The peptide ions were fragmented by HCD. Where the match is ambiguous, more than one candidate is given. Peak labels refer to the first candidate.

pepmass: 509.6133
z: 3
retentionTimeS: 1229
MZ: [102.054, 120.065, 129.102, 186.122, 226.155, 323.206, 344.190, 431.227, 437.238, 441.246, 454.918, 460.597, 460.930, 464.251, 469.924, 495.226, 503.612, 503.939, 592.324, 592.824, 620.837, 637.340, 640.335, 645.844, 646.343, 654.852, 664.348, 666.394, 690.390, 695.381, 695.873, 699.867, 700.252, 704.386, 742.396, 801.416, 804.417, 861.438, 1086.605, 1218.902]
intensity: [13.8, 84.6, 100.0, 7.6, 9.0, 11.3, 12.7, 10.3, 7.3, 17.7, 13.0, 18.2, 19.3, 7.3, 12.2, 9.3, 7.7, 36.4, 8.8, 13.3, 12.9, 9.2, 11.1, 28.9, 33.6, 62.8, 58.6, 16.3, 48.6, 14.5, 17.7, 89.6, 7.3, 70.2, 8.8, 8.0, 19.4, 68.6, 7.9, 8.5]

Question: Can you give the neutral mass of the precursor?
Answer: 1525.818 Da, i.e. (m/z − 1.00728) × 3.

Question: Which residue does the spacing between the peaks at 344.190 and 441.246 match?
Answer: A residue mass of 97.053, that of proline (P), matches the observed gap of 97.056.

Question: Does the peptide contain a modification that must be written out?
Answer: No modifications to list.

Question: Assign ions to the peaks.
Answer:
y15²⁺ 699.87
y1 120.07
b15²⁺ 704.39
y9 861.44
b14²⁺ 654.85
y14²⁺ 664.35
precursor-NH3³⁺ 503.94
b14-NH3²⁺ 646.34
b14-H2O²⁺ 645.84
y8 804.42
b5 441.25
b15-NH3²⁺ 695.87
b7 666.39
b15-H2O²⁺ 695.38
y1-H2O 102.05
y13²⁺ 620.84
b4 344.19
PPK internal 323.21
y9²⁺ 431.23
PK internal 226.16
y12²⁺ 592.32
precursor-H2O³⁺ 503.61
KG internal 186.12

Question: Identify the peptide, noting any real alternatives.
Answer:
  KASGPPKGPSRASSVT: high

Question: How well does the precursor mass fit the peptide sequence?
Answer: Referenced to the computed m/z of 509.6144, the error is -2.1 ppm.